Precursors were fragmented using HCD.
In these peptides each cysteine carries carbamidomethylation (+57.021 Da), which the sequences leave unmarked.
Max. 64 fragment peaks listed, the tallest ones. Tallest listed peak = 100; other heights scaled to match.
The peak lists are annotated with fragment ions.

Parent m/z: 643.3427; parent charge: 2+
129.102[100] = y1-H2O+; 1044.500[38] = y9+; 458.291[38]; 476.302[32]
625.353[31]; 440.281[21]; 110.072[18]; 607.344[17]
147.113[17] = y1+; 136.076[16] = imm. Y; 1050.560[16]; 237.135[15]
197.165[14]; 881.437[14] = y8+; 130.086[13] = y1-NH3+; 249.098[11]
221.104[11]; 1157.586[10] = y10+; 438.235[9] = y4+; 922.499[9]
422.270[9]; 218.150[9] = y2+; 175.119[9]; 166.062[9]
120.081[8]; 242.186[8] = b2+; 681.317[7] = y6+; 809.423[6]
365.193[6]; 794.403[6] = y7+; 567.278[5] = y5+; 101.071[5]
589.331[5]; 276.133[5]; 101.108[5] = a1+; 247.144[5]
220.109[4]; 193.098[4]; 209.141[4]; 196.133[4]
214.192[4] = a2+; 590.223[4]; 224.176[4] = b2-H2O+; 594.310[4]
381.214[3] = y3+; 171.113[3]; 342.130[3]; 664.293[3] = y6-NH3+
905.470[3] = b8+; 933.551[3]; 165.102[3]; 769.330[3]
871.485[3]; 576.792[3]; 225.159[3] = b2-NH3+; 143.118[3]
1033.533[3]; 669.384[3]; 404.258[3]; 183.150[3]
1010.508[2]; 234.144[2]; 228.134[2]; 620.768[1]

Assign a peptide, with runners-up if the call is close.
KIYSLNEGYAK
Match confidence: 99%
Competing matches: none

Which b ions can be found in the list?
b2 and b8.

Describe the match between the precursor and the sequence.
The computed m/z is 643.3430; the error is therefore -0.4 ppm.

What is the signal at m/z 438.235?
The ion observed at m/z 438.235 is y4+. It represents the last 4 residues (GYAK), charge 1+.

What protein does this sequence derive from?
Fructose-1,6-bisphosphatase isozyme 2 (FBP2, O00757), residues 208 to 218.